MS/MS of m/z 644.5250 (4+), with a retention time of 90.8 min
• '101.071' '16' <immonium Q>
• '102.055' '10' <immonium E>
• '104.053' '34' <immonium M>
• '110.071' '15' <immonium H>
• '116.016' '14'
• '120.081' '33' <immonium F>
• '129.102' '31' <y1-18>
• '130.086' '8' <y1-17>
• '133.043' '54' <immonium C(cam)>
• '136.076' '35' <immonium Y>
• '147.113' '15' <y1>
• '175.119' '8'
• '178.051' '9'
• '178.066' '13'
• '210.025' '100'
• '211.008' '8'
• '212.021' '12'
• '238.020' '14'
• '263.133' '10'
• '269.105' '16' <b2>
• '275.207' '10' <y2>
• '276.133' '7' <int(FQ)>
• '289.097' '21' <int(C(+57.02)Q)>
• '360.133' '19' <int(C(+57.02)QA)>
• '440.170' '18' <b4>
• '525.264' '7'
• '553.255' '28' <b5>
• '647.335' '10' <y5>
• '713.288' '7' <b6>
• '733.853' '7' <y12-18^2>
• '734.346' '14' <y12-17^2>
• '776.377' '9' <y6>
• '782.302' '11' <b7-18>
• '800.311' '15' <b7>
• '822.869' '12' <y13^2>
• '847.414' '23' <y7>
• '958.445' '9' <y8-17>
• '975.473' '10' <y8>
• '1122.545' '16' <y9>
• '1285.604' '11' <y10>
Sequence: MHGNLC(+57.02)SMC(+57.02)QAYFQAENEEKK (99%)
PTMs: carbamidomethylation on C6 and carbamidomethylation on C9 | Elemental formula: C106H163N31O36S4 | Calculated monoisotopic mass: 2574.0760 Da | Precursor error: -2.0 ppm | Share of listed intensity explained: 73% | Cleavages seen: 14 of 20 | From protein: Serine protease inhibitor Kazal-type 5 (SPINK5, Q9NQ38) | Precursor neutral mass: 2574.071 Da | Stretches of unproven order: M1-H2, G3-N4, C9-A11, N17-E19

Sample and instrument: The material is from Homo sapiens. Proteolysis: trypsin. For these spectra the fragmentation method was HCD.